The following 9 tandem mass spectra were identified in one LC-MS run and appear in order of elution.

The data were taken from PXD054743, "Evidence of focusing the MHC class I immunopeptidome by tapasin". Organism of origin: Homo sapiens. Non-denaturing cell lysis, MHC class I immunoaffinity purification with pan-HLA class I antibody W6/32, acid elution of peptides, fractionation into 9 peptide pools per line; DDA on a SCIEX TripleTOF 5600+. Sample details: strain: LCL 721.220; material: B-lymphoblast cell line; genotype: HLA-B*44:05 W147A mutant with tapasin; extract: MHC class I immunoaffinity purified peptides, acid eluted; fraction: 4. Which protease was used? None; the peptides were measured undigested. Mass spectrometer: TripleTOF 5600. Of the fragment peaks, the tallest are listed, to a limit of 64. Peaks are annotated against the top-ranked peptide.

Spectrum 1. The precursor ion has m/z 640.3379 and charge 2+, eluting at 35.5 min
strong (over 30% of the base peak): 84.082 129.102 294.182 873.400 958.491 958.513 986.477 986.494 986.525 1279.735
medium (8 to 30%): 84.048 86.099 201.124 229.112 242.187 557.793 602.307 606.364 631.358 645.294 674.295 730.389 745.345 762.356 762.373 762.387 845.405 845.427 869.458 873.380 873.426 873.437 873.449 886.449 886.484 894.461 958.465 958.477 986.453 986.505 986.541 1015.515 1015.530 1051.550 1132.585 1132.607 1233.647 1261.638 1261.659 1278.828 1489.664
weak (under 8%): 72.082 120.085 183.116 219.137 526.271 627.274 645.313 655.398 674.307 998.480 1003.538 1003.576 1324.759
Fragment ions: 294.182 (y(2) +KF); 606.364 (y(5) +AQI); 1051.550 (y(9)); 526.271 (y(9)++); 229.112 (b(2) +VE); 674.307 (b(6)); 745.345 (b(7) +A); 873.400 (b(8) +Q); 986.494 (b(9) +I); 557.793 (b(10)++ +K); 201.124 (a(2)); 845.405 (a(8)); 958.491 (a(9)); 72.082 (V immonium); 84.082 (K-NH3 immonium); 86.099 (L/I immonium)
Rank 1: VESSRDAQIKF
P(correct): 99%
Chemical formula: C55H90N16O19 | Monoisotopic mass: 1278.6568 Da | Intensity explained: 34% | Backbone bonds with an ion: 6 of 10 | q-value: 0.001

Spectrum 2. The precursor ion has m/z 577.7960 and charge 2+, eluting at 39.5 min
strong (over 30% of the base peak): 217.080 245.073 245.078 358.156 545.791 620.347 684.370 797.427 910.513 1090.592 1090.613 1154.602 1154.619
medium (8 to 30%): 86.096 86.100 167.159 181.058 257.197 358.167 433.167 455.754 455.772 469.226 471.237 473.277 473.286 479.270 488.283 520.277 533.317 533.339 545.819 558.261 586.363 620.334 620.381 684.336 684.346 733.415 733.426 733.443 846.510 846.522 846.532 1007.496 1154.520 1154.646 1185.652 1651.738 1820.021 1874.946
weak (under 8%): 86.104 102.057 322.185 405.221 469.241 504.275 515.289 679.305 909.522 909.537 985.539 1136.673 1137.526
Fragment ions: 322.185 (y(2) +RF); 469.226 (y(3) +M(+15.99)); 684.346 (y(5) +SK); 797.427 (y(6) +L); 910.513 (y(7) +L); 455.754 (y(7)++); 520.277 (y(8)++ +E); 245.078 (b(2) +DE); 358.156 (b(3) +L); 471.237 (b(4) +L); 558.261 (b(5) +S); 405.221 (y(3)-CH4SO); 533.317 (y(4)-CH4SO); 620.347 (y(5)-CH4SO); 733.426 (y(6)-CH4SO); 846.510 (y(7)-CH4SO); 488.283 (y(8)-CH4SO++); 217.080 (a(2)); 545.791 (precursor-CH4SO++); 86.096 (L/I immonium); 102.057 (E immonium)
Rank 1: DELLSKM(+15.99)RF
P(correct): 99%
Chemical formula: C50H83N13O16S | Monoisotopic mass: 1153.5801 Da | Intensity explained: 38% | Backbone bonds with an ion: 7 of 8 | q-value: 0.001

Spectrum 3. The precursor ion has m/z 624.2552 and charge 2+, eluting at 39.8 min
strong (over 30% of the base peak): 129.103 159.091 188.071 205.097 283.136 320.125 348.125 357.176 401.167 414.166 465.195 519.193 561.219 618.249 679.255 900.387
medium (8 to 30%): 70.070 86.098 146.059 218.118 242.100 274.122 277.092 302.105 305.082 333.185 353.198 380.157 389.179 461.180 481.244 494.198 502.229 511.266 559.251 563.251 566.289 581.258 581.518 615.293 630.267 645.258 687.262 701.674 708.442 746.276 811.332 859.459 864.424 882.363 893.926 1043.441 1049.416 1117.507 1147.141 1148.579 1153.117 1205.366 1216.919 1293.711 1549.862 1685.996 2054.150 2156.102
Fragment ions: 205.097 (y(1) +W); 320.125 (y(2) +D); 561.219 (y(5) +PGS); 618.249 (y(6) +G); 900.387 (y(9) +PGQ); 348.125 (b(3) +AEM(+15.99)); 630.267 (b(6) +PGQ); 687.262 (b(7) +G); 1043.441 (b(11)); 302.105 (y(2)-H2O); 882.363 (y(9)-H2O); 283.136 (internal-PGQ); 159.091 (W immonium)
Rank 1: AEM(+15.99)PGQGPGSDW
P(correct): 90%
Chemical formula: C52H74N14O20S | Monoisotopic mass: 1246.4925 Da | Intensity explained: 32% | Backbone bonds with an ion: 5 of 11 | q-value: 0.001

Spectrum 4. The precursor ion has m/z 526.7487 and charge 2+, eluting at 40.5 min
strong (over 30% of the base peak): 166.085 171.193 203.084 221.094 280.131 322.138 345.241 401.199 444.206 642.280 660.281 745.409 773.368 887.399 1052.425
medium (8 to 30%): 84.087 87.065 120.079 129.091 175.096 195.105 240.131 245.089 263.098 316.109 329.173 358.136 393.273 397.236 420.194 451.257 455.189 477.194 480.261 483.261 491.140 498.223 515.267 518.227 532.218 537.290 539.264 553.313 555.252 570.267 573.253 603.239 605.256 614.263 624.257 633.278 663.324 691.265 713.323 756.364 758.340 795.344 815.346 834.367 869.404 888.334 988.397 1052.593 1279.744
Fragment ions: 166.085 (y(1) +F); 280.131 (y(2) +N); 480.261 (y(4) +SL); 795.344 (y(7) +ADE); 329.173 (b(3) +KEA); 444.206 (b(4) +D); 573.253 (b(5) +E); 660.281 (b(6) +S); 773.368 (b(7) +L); 887.399 (b(8) +N); 263.098 (y(2)-NH3); 240.131 (b(2)-H2O); 555.252 (b(5)-H2O); 642.280 (b(6)-H2O); 322.138 (b(6)-NH3++); 756.364 (b(7)-NH3); 869.404 (b(8)-H2O); 518.227 (precursor-NH3++); 316.109 (internal-EAD); 120.079 (F immonium)
Rank 1: KEADESLNF
P(correct): 99%
Chemical formula: C45H69N11O18 | Monoisotopic mass: 1051.4822 Da | Intensity explained: 44% | Backbone bonds with an ion: 7 of 8 | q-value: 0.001

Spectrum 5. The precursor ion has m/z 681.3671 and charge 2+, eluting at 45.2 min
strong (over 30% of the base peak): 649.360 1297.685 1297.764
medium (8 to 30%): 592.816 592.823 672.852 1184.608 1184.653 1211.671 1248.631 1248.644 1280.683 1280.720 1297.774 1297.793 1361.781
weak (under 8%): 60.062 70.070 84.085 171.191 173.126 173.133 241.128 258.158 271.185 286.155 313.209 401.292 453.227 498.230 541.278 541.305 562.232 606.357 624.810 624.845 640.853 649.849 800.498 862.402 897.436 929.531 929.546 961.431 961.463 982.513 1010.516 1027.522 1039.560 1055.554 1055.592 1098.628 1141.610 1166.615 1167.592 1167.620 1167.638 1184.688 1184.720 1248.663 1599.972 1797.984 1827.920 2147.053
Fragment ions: 401.292 (y(3) +LRL); 800.498 (y(7)); 929.546 (y(8) +E); 286.155 (b(2) +RE); 562.232 (b(4) +M(+15.99)E); 961.431 (b(8)); 271.185 (y(2)-NH3); 498.230 (b(4)-CH4SO); 897.436 (b(8)-CH4SO); 258.158 (a(2)); 649.360 (precursor-CH4SO++); 672.852 (precursor-NH3++)
Rank 1: REM(+15.99)EALQSLRL
P(correct): 90%
Chemical formula: C56H100N18O19S | Monoisotopic mass: 1360.7133 Da | Intensity explained: 19% | Backbone bonds with an ion: 4 of 10 | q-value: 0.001

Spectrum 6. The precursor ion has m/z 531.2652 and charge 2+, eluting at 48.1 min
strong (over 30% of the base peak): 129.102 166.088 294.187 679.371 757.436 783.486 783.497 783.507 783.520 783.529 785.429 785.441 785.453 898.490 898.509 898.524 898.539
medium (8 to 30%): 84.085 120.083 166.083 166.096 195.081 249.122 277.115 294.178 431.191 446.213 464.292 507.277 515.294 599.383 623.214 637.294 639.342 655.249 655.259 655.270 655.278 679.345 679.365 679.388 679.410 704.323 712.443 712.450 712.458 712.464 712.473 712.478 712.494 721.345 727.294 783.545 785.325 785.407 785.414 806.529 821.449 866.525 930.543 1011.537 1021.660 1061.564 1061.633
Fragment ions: 166.088 (y(1) +F); 294.178 (y(2) +K); 464.292 (y(4) +GL); 679.371 (y(6) +SQ); 821.449 (y(8) +AA); 655.270 (b(7)); 120.083 (F immonium)
Rank 1: (-17.03)-QEAASQGLKF
P(correct): 90%
Chemical formula: C47H72N12O16 | Monoisotopic mass: 1060.5189 Da | Intensity explained: 10% | Backbone bonds with an ion: 6 of 9 | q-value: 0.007

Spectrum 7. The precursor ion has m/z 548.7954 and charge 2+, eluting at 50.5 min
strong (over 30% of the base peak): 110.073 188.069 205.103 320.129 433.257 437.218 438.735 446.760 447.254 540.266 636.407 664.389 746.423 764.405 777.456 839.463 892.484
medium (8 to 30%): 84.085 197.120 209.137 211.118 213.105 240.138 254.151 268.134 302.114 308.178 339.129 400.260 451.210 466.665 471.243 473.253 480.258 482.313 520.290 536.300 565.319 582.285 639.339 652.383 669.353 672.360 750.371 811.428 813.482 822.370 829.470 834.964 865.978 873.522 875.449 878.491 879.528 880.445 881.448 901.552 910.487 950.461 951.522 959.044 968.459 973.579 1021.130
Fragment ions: 205.103 (y(1) +W); 320.129 (y(2) +D); 669.353 (y(5) +HVL); 839.463 (y(7) +GI); 968.459 (y(8) +E); 565.319 (b(5)); 664.389 (b(6) +V); 777.456 (b(7) +L); 892.484 (b(8) +D); 446.760 (b(8)++); 302.114 (y(2)-H2O); 764.405 (y(6)-H2O); 950.461 (y(8)-H2O); 240.138 (b(2)-H2O); 875.449 (b(8)-NH3); 540.266 (precursor-NH3++); 308.178 (internal-GIH); 437.218 (internal-EGIH); 84.085 (K-NH3 immonium); 110.073 (H immonium)
Rank 1: KEGIHVLDW
P(correct): 99%
Chemical formula: C51H77N13O14 | Monoisotopic mass: 1095.5713 Da | Intensity explained: 42% | Backbone bonds with an ion: 7 of 8 | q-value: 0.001

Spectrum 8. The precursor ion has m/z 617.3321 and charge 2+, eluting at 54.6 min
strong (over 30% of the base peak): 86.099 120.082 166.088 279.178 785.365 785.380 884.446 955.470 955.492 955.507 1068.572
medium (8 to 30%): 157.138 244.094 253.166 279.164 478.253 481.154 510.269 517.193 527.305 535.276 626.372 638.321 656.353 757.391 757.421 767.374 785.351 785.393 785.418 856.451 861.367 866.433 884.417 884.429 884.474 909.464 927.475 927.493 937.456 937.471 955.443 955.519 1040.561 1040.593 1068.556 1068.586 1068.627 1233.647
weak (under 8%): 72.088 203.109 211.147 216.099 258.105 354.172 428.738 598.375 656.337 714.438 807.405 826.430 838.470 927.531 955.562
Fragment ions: 166.088 (y(1) +F); 279.164 (y(2) +L); 656.337 (b(5)); 785.380 (b(6) +E); 884.446 (b(7) +V); 955.492 (b(8) +A); 478.253 (b(8)++); 1068.572 (b(9) +L); 354.172 (b(3)-H2O); 510.269 (b(4)-H2O); 638.321 (b(5)-H2O); 767.374 (b(6)-H2O); 866.433 (b(7)-H2O); 937.471 (b(8)-H2O); 757.391 (a(6)); 856.451 (a(7)); 927.493 (a(8)); 1233.647 (precursor); 258.105 (internal-QE); 86.099 (L/I immonium); 120.082 (F immonium)
Rank 1: EELRQEVALF
P(correct): 99%
Chemical formula: C55H88N14O18 | Monoisotopic mass: 1232.6401 Da | Intensity explained: 47% | Backbone bonds with an ion: 5 of 9 | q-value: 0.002

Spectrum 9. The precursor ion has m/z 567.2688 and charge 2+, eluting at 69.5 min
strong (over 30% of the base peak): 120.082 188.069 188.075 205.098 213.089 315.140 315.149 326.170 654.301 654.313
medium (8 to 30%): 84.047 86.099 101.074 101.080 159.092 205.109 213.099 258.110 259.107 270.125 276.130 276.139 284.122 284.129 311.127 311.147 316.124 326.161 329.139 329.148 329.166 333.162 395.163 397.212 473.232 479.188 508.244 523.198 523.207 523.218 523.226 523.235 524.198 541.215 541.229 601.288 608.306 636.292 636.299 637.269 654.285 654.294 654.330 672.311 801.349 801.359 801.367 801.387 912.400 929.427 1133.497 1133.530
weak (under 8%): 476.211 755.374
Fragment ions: 205.098 (y(1) +W); 333.162 (y(2) +Q); 258.110 (b(2) +QE); 329.148 (b(3) +A); 541.229 (b(5) +PD); 654.313 (b(6) +L); 801.387 (b(7) +F); 315.149 (y(2)-H2O); 523.218 (b(5)-H2O); 524.198 (b(5)-NH3); 636.299 (b(6)-H2O); 101.074 (a(1)); 1133.530 (precursor); 284.129 (internal-APD); 326.170 (internal-PDL); 397.212 (internal-APDL); 84.047 (E-H2O immonium); 86.099 (L/I immonium); 120.082 (F immonium); 159.092 (W immonium)
Rank 1: QEAPDLFQW
P(correct): 99%
Chemical formula: C53H72N12O16 | Monoisotopic mass: 1132.5189 Da | Intensity explained: 40% | Backbone bonds with an ion: 6 of 8 | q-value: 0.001